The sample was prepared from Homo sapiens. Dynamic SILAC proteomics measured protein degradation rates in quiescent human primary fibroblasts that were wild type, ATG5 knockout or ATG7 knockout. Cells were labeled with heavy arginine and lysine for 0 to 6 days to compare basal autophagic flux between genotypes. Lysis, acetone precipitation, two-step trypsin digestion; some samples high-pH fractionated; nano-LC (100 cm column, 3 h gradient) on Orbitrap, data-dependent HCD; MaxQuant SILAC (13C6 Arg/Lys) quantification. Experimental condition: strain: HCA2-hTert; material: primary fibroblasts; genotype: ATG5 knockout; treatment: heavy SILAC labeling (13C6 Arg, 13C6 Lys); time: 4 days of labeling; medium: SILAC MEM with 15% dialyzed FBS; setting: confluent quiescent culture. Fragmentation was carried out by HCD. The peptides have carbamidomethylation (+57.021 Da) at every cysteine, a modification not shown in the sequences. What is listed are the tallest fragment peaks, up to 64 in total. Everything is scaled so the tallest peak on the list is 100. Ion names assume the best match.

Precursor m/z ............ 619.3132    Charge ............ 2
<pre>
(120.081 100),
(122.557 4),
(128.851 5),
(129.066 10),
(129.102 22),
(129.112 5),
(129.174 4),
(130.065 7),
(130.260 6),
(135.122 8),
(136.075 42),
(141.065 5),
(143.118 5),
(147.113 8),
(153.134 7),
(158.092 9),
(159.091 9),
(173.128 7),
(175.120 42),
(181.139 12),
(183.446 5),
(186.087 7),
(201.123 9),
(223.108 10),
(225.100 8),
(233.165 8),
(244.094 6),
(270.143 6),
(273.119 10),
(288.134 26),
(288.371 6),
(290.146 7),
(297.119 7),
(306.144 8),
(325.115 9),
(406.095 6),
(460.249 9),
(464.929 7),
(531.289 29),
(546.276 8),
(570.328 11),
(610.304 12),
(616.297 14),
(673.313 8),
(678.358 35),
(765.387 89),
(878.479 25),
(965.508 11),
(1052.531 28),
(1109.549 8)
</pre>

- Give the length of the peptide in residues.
  12 residues long.

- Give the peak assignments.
  y1 +R (175.120) | y2 +D (290.146) | y4 +AV (460.249) | y5 +A (531.289) | y6 +F (678.358) | y7 +S (765.387) | y8 +L (878.479) | y9 +S (965.508) | y10 +S (1052.531) | y11 +G (1109.549) | b2 +QG (186.087) | b3 +S (273.119) | y11-H2O^2 (546.276) | a2 (158.092) | p-H2O^2 (610.304) | SL-CO internal (173.128) | SL internal (201.123) | SFA-H2O internal (288.134) | SFA internal (306.144) | imm. F (120.081) | imm. R (129.112)

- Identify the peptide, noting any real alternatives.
  QGSSLSFAAVDR, secure

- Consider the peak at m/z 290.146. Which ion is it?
  The identity of the m/z 290.146 peak is y2: the last 2 residues (DR), charge 1+.